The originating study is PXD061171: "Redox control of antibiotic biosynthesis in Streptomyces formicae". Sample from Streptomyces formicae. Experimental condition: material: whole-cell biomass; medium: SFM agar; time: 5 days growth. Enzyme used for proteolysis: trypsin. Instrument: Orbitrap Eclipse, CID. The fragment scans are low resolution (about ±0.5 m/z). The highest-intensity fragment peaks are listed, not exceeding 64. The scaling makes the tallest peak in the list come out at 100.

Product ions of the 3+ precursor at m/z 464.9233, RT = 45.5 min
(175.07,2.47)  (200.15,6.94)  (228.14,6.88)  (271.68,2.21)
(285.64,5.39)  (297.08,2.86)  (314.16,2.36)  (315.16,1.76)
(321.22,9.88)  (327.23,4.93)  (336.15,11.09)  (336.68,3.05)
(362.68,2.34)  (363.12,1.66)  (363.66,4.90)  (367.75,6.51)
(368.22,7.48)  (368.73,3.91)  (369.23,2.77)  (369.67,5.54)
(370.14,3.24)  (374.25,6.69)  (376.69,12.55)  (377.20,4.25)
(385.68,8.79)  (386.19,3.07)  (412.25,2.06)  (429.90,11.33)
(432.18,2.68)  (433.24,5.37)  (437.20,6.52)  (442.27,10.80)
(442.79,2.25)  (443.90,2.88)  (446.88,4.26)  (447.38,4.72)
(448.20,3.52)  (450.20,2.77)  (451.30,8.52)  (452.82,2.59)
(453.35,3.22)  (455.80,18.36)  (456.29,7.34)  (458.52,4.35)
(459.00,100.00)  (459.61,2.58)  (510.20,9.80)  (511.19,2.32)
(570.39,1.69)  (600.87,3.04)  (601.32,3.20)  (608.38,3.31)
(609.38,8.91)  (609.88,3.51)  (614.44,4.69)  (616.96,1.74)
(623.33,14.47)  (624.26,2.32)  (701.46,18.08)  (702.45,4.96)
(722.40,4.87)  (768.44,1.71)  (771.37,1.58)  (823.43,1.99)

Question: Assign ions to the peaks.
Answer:
mz,ion
459.00,parent-H2O 3+
623.33,y5
376.69,b5-H2O 2+
336.15,b4 2+
442.27,b6 2+
321.22,y8 3+
510.20,y4
385.68,b5 2+
433.24,b2
722.40,y6
453.35,y3
175.07,y1
511.19,y4 isotope
624.26,y5 isotope
412.25,y7 2+
823.43,y7
570.39,b3

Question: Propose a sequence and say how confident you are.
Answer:
* (tmtpro)-AGHTVIGYDR (prob. 0.99)

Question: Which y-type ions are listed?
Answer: y1, y3, y4, y5, y6, y7 and y8.

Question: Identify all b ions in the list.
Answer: b2, b3, b4, b5 and b6.